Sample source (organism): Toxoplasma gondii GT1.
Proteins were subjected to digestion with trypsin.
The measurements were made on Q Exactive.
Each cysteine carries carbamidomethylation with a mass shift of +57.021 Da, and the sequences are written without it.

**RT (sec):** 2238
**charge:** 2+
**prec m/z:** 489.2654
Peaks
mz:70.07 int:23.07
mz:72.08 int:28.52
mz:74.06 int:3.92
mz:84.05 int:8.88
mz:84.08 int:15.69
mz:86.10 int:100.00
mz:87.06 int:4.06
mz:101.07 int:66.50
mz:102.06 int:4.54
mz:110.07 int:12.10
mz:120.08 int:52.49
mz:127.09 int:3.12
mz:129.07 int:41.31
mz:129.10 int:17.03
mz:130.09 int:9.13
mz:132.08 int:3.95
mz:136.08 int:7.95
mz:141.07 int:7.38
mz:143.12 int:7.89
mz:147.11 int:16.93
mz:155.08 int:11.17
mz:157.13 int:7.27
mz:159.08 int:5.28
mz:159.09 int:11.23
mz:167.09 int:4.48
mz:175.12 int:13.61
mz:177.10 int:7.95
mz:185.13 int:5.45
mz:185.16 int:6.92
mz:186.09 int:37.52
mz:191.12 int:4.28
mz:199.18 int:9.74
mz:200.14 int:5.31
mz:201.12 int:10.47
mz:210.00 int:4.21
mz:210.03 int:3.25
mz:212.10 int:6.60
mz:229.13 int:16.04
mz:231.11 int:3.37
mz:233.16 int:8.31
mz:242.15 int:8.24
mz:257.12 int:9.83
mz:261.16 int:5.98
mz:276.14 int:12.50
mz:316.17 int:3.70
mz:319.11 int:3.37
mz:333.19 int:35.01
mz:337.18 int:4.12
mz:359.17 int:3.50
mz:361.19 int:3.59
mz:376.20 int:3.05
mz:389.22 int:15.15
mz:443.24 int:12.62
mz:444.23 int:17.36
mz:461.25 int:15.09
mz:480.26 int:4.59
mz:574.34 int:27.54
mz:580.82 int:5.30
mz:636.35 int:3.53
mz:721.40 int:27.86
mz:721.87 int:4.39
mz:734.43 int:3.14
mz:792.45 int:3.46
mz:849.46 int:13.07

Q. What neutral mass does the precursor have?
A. 976.516 Da = 2 × (m/z − 1.00728).

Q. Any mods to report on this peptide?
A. No.

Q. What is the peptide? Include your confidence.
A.
- GAGAFLQWK - 99%

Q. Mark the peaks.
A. 86.10 immonium L/I, 101.07 a2, 120.08 immonium F, 129.07 b2, 186.09 b3, 333.19 y2, 721.40 y5, 574.34 y4, 444.23 y3-NH3, 129.10 y1-H2O, 147.11 y1, 229.13 a4, 84.08 immonium K-NH3, 389.22 int FLQ, 461.25 y3, 849.46 y7, 443.24 y3-H2O, 276.14 int GAF, 159.09 immonium W, 257.12 b4, 130.09 y1-NH3, 84.05 immonium Q-NH3, 233.16 int FL-CO, 242.15 int LQ, 261.16 int FL, 480.26 p-H2O++, 316.17 y2-NH3, 792.45 y6

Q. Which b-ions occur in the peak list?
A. b2, b3 and b4.

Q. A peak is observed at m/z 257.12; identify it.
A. m/z 257.12 = b4; the first 4 residues (GAGA), charge 1+.

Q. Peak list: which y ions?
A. y1, y2, y3, y4, y5, y6 and y7.

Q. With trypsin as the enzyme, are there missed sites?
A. No site was missed.